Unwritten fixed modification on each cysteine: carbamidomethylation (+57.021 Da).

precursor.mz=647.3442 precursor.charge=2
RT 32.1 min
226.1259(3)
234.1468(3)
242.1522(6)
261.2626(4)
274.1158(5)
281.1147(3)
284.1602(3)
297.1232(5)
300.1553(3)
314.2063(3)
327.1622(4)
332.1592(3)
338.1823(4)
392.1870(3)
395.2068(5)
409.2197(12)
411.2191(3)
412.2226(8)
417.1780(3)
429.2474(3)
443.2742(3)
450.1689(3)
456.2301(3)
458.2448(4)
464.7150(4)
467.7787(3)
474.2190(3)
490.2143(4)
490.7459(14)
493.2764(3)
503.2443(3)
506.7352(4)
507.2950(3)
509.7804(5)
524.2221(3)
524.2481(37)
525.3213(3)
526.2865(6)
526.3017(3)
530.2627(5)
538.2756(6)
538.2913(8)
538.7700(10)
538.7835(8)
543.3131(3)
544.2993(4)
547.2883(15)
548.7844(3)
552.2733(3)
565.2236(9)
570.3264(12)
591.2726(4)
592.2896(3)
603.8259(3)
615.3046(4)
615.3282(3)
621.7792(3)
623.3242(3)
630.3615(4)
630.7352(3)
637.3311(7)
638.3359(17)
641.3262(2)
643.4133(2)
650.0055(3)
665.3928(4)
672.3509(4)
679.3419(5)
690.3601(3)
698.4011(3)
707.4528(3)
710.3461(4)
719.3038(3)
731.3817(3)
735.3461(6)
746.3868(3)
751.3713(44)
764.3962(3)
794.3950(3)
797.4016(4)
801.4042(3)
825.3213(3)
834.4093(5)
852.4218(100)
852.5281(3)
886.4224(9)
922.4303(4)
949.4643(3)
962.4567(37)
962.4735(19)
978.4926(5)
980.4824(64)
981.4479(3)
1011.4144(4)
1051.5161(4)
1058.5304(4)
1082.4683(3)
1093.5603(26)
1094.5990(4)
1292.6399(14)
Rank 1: SIIQTNIDAYR
How sure: 0.99
Modifications: none
Molecular formula: C56H92N16O19
Monoisotopic mass: 1292.6725 Da
Error: +1.1 ppm
Explained intensity: 54%
Bond coverage: 9 of 10
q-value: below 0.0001
Observed mass: 1292.674 Da
Stretches of unproven order: Y10-R11
Annotated peaks: 852.4218 is y7, 980.4824 is y8, 751.3713 is y6, 524.2481 is y4, 1093.5603 is y9, 962.4735 is y8-H2O, 638.3359 is parent-H2O++, 547.2883 is y9++, 490.7459 is y8++, 409.2197 is y3, 538.7700 is y9-NH3++, 637.3311 is y5, 242.1522 is internal IQ, 538.2756 is y9-H2O++, 526.2865 is b5-NH3, 834.4093 is y7-H2O, 338.1823 is y2, 300.1553 is internal IDA, 543.3131 is b5, 603.8259 is y10++, 314.2063 is b3, 392.1870 is y3-NH3

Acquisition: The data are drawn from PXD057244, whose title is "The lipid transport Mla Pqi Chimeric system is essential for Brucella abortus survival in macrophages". The origin of the sample is Brucella abortus. The study characterises Mpc, a lipid transport complex with homology to the Mla and Pqi systems, in Brucella abortus, looking at its roles in envelope stress tolerance, macrophage survival and outer membrane vesicle lipid composition. This proteomics dataset is a Strep-tag pull-down of MpcA from a strain carrying chromosomal MpcA-StrepTag, used to identify its interaction partners. Sample details: material: cell lysate; extract: Strep-tag affinity pull-down of MpcA (MagStrep XT beads). The digest was prepared with trypsin. Tandem mass spectra were obtained on timsTOF Pro.